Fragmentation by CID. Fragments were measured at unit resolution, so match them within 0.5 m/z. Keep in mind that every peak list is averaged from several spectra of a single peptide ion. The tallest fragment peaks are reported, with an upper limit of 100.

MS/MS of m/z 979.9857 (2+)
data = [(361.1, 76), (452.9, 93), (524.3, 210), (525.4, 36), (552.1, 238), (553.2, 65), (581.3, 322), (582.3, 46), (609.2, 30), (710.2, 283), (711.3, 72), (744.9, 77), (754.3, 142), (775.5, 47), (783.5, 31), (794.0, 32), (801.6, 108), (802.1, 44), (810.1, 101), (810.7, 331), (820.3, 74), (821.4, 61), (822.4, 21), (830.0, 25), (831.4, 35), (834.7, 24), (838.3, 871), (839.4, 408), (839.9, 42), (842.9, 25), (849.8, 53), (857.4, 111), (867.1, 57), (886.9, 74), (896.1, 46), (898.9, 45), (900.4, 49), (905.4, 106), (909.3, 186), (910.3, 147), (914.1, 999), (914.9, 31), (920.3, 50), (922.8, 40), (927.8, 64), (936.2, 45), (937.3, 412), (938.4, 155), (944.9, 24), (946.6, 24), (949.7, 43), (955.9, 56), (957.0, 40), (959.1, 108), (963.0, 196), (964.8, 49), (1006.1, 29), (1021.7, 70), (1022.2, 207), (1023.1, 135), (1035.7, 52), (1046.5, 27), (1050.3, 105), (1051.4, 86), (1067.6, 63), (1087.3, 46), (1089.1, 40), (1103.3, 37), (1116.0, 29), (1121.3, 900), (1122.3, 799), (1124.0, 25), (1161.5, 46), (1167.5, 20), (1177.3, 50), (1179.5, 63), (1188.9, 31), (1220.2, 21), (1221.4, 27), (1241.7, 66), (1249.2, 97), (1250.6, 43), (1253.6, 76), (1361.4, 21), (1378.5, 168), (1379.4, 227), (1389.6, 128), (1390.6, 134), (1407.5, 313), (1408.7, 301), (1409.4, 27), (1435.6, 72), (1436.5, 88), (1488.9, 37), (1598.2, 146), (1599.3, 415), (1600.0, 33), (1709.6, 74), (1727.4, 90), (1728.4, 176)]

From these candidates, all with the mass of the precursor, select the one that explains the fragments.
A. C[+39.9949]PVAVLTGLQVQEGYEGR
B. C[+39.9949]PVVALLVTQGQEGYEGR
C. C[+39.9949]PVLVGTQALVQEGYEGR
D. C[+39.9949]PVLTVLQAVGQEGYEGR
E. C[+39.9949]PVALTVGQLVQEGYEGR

C - C[+39.9949]PVLVGTQALVQEGYEGR. Matched b and y ions stand at 13 for A, 14 for B, 20 for C, 13 for D and 16 for E.

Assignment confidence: very high
Annotation: y3 at 361.1 | y4 at 524.3 | y5 at 581.3 | y8 at 937.3 | y9 at 1050.3 | y10 at 1121.3 | y13 at 1407.5 | y14^2 at 754.3 | y15^2 at 810.7 | b4 at 452.9 | b5 at 552.1 | b6 at 609.2 | b9 at 909.3 | b10 at 1022.2 | b13 at 1378.5 | b14 at 1435.6 | y8-NH3 at 920.3 | y13-H2O at 1389.6 | y13-NH3 at 1390.6 | b13-NH3 at 1361.4 | b16-H2O at 1709.6 | y6 or b7 at 710.2 | y7 or b8 at 838.3 | y11 or b12 at 1249.2 | y4 13C at 525.4 | b5 13C at 553.2 | y5 13C at 582.3 | y8 13C at 938.4 | b10 13C at 1023.1 | y9 13C at 1051.4 | y10 13C at 1122.3 | y13 13C at 1408.7